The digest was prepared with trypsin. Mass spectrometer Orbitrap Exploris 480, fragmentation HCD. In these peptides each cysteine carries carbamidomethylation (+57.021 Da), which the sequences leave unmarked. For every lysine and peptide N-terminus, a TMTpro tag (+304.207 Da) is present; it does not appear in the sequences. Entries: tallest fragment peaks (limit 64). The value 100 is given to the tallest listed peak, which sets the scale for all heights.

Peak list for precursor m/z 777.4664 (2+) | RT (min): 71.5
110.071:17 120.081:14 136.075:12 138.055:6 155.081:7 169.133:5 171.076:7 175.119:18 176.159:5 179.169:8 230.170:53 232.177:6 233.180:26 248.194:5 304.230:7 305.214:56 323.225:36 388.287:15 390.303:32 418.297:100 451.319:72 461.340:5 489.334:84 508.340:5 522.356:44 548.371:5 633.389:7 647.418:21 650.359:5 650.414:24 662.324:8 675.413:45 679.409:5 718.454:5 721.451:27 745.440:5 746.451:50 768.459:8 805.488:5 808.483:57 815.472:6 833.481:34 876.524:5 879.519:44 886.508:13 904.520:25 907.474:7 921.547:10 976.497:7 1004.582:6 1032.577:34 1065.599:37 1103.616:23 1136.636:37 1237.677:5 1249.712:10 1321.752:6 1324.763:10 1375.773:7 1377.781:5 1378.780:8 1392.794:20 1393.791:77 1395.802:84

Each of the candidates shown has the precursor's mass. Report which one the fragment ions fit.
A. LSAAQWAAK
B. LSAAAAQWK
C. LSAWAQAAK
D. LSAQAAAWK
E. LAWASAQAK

E, i.e. LAWASAQAK.

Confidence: 0.99
Peak identities:
418.30 b1
489.33 b2
451.32 y1
808.48 y5
305.21 cleaved tag
746.45 b4
675.41 b3
522.36 y2
879.52 y6
1136.64 y8
1065.60 y7
833.48 b5
1032.58 b7
390.30 a1
721.45 y4
904.52 b6
650.41 y3
1103.62 b8
647.42 a3
886.51 b6-H2O
768.46 p-H2O²⁺
633.39 y3-NH3
1004.58 a7
815.47 b5-H2O
718.45 a4
876.52 a6
805.49 a5
461.34 a2